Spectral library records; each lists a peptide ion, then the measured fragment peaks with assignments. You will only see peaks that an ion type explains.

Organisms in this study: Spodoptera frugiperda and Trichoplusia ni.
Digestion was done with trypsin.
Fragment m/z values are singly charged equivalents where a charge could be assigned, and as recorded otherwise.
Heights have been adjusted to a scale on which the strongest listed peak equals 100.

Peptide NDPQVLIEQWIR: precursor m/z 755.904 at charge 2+
957.5498,100 [y7]
226.1182,92 [PQ internal]
1056.6182,64 [y8]
844.4655,52 [y6]
731.3818,39 [y5]
325.1867,37 [PQV internal]
175.1187,31 [y1]
1281.7299,27 [y10]
602.3403,23 [y4]
1184.6764,16 [y9]
230.0769,16 [b2]
271.1756,14 [y2-17]
198.1234,14 [PQ-28 internal]
438.2700,11 [PQVL internal]
1167.6484,11 [y9-17]
202.0817,10 [a2]
327.1293,10 [b3]
438.1616,8 [b4-17]
455.1876,8 [b4]
288.2024,7 [y2]
554.2540,7 [b5]
1166.6613,6 [y9-18]
474.2816,6 [y3]
Chance of being right: 99%